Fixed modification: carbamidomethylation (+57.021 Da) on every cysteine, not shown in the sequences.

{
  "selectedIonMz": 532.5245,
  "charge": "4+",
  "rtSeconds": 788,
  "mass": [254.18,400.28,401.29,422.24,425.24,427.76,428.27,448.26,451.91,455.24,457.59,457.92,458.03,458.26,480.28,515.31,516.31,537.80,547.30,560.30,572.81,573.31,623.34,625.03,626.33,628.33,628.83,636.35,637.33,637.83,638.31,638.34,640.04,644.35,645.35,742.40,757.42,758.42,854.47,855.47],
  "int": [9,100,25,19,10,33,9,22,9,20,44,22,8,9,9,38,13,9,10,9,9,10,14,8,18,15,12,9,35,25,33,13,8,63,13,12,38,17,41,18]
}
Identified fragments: {"y4": 400.28, "y5": 515.31, "y6": 644.35, "y7": 757.42, "y8": 854.47, "y8++": 427.76, "b4": 422.24, "b10++": 572.81, "b11++": 637.33, "b12+++": 457.59, "b13++": 742.40, "y6-H2O": 626.33, "y17-H2O+++": 625.03, "b11-H2O++ or b17+++": 628.33, "y4 isotope": 401.29, "y5 isotope": 516.31, "y6 isotope": 645.35, "y7 isotope": 758.42, "y8 isotope": 855.47}
Peptide matches:
* HVANTDKKSYEPLEDPGVK: secure, 99%
Calculated mass: 2126.0644 Da; Backbone bonds with an ion: 7 of 18; Protein: Transaldolase (TALDO1, P37837); Observed mass: 2126.069 Da; Peptide ends: one end was not made by the enzyme

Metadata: The sample analysed here came from Homo sapiens. Sample details: material: neural retina; clinical group: healthy (no visual impairment). Peptides were generated by digestion with chymotrypsin. Mass spectrometer used: timsTOF Pro 2. MS2 resolution: low (0.5 m/z tolerance).